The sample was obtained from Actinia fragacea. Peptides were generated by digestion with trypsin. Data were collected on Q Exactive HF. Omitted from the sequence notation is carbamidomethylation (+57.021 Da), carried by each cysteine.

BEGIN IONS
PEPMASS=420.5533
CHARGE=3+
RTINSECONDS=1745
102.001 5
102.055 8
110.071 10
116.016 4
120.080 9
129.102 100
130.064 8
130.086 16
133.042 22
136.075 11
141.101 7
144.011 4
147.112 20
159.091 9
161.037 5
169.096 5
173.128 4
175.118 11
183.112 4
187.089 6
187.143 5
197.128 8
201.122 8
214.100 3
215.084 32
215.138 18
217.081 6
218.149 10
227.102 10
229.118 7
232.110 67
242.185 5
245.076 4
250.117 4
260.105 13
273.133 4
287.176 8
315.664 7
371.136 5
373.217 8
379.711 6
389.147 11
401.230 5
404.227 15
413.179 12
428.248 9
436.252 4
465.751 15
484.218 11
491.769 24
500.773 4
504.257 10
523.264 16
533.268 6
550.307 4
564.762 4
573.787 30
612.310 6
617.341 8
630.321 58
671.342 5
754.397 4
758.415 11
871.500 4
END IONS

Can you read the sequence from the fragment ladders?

For precursor m/z 420.5533 and charge 3+: neutral mass 1258.638 Da.

y ladder as read from the C-terminus, with water plus a proton (19.018) as the base:
y1 147.112: +128.094 = K
y2 218.149: +71.037 = A
y3 404.227: +186.078 = W
y4 533.268: +129.041 = E
y6 758.415: +225.147 = tentatively K + P, order unknown
y7 871.500: +113.085 = L/I
Final y -> MH+: 388.15 = residues not identified by this step

From a start of one proton (1.007), the b ions read from the N-terminal end:
b2 260.105: +259.098 = tentatively C(+57.02) + V, or M + Q, order unknown
b3 389.147: +129.042 = E
b5 630.321: +241.174 = tentatively K + L/I, order unknown

b 630.321 plus y 758.415 differs from the neutral mass plus two protons by 128.08 = K
b 630.321 plus y 533.268 differs from the neutral mass plus two protons by 97.06 = P

Combined: {259.098}ELKPEWAK. These steps give only the mass of each gap. L = Leu or Ile.

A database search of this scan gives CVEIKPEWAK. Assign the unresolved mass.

- C(cam)V: calculated 259.099, observed 259.098
Calculated mass 1258.638 Da; observed 1258.638 Da.

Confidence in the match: 0.99
Peaks accounted for:
mz,ion
147.112,y1
218.149,y2
404.227,y3
533.268,y4
758.415,y6
379.711,y6^2+
871.500,y7
436.252,y7^2+
500.773,y8^2+
550.307,y9^2+
260.105,b2
389.147,b3
630.321,b5
315.664,b5^2+
129.102,y1-18
130.086,y1-17
201.122,y2-17
491.769,y8-18^2+
371.136,b3-18
484.218,b4-18
612.310,b5-18
133.042,a1
232.110,a2
227.102,internal PE
229.118,internal VE
242.185,internal IK
413.179,internal PEW
102.055,E immonium
159.091,W immonium